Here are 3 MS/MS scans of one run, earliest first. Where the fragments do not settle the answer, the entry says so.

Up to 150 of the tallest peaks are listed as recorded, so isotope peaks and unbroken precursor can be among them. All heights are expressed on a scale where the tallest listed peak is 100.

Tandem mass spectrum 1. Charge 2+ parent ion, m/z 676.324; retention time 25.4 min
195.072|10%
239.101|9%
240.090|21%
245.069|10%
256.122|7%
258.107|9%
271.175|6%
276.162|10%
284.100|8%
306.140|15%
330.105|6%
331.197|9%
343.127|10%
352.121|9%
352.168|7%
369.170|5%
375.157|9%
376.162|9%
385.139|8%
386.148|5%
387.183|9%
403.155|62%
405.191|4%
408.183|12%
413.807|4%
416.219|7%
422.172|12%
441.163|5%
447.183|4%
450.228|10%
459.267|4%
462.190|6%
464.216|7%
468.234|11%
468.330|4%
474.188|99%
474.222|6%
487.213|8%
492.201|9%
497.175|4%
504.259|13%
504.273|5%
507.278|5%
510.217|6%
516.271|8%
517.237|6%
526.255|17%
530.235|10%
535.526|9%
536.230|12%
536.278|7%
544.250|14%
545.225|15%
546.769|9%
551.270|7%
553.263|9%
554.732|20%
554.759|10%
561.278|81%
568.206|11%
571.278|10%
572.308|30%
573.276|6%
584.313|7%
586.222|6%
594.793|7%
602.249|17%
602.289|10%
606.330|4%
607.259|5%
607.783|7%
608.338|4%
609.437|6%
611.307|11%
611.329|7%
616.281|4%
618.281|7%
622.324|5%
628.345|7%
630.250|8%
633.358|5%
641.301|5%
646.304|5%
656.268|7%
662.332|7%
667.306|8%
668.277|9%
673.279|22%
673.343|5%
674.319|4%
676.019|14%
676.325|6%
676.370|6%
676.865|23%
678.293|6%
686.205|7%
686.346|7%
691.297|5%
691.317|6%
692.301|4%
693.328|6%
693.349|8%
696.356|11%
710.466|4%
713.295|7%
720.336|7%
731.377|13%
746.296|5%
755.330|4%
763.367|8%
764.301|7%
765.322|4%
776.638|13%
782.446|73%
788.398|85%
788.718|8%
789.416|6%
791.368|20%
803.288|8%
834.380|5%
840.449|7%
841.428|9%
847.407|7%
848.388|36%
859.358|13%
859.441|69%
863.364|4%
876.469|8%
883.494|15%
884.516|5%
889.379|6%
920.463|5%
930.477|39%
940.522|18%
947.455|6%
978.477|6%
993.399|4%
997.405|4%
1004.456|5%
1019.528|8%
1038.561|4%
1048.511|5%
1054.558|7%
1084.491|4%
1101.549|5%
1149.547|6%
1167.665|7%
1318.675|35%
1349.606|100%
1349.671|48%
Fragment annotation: 678.293: y(6); 791.368: y(7) +L; 848.388: y(8) +G; 947.455: y(9) +V; 1149.547: y(11) +TT; 405.191: b(4); 504.259: b(5) +V; 561.278: b(6) +G; 1048.511: b(11); 387.183: b(4)-H2O; 676.325: prec++
Shortlist:
1. TTTTVGLADGMQ(+0.98)R (0.40)

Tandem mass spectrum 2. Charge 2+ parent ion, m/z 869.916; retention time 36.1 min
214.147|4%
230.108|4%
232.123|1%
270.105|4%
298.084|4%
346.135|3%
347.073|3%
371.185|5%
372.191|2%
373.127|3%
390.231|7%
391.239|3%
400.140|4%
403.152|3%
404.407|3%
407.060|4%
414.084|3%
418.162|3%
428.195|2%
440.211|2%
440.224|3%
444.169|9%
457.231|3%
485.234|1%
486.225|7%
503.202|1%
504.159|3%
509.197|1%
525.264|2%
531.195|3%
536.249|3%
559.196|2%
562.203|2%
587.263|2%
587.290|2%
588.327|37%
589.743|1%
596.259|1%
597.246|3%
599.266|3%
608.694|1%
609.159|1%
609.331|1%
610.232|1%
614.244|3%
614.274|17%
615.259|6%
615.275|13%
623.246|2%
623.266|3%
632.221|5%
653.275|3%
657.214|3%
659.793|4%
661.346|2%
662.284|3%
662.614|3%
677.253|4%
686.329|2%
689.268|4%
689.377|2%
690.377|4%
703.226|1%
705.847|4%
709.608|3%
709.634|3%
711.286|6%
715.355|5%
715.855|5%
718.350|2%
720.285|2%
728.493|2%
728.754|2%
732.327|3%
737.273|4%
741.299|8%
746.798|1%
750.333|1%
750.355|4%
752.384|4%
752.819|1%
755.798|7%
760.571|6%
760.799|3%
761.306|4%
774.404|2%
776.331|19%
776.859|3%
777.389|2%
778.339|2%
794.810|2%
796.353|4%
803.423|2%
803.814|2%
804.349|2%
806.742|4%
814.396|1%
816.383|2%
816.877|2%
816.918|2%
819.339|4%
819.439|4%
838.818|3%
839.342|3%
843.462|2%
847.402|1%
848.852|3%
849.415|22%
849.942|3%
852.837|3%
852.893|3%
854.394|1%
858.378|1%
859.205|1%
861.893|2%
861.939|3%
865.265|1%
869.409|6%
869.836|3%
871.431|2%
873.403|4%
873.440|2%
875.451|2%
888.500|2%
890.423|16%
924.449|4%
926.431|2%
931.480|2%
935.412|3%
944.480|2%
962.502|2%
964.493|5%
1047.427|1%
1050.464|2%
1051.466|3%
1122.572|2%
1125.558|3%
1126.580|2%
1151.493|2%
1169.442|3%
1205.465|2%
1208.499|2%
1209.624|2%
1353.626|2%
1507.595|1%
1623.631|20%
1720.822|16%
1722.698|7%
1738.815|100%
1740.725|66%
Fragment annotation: 390.231: y(4); 588.327: y(6) +PT; 689.377: y(7) +T; 849.415: y(8) +C(+57.02); 962.502: y(9) +L; 1125.558: y(10) +Y; 371.185: b(3) +(+57.02)-IAE; 485.234: b(4) +N; 614.274: b(5) +E; 890.423: b(7) +YL; 1050.464: b(8) +C(+57.02); 1151.493: b(9) +T; 944.480: y(9)-H2O; 596.259: b(5)-H2O; 597.246: b(5)-NH3; 873.403: b(7)-NH3; 1738.815: prec; 372.191: b(3) 13C; 615.275: b(5) 13C; 1051.466: b(8) 13C
Shortlist:
1. (+57.02)-IAENEYLC(+57.02)TPTGVSK (0.40)

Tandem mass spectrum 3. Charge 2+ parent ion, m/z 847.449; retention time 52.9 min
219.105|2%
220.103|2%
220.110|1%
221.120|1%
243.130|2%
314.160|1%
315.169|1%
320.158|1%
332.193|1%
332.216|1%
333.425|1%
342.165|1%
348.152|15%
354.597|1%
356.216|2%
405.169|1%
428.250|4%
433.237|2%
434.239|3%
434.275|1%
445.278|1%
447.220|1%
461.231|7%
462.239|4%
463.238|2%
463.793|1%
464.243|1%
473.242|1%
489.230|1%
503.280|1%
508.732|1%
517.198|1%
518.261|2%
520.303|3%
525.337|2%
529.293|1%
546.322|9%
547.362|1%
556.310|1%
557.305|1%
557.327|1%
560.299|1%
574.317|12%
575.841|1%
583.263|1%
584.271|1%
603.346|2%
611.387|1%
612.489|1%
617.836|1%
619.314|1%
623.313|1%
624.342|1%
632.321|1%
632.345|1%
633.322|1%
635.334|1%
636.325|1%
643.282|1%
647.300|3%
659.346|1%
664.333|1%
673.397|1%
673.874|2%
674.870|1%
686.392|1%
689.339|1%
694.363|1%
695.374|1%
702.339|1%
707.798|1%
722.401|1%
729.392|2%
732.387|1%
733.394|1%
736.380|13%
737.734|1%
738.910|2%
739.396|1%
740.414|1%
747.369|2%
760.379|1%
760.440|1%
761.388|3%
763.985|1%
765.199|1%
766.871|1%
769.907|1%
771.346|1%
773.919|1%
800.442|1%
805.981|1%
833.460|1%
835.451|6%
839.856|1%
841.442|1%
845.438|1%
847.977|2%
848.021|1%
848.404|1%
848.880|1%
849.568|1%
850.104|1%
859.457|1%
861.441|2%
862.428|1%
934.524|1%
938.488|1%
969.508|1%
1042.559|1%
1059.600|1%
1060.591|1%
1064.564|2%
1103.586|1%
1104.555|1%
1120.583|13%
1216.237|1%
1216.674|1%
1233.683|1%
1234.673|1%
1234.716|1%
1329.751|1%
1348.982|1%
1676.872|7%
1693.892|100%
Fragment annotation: 520.303: y(4); 635.334: y(5) +D; 736.380: y(6) +T; 835.451: y(7) +V; 934.524: y(8) +V; 1120.583: y(10) +GE; 1233.683: y(11) +L; 673.874: y(12)++ +L; 773.919: y(14)++ +AE; 348.152: b(3) +FAE; 461.231: b(4) +L; 574.317: b(5) +L; 760.379: b(7) +GE; 859.457: b(8) +V; 503.280: y(4)-NH3; 729.392: y(13)-H2O++; 556.310: b(5)-H2O; 841.442: b(8)-H2O; 320.158: a(3); 546.322: a(5); 732.387: a(7); 1693.892: prec; 356.216: int. ELL; 489.230: int. DSTK(+57.02)
Shortlist:
1. FAELLGEVVTDSTK(+57.02)K (0.65)

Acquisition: Proteins were digested with trypsin.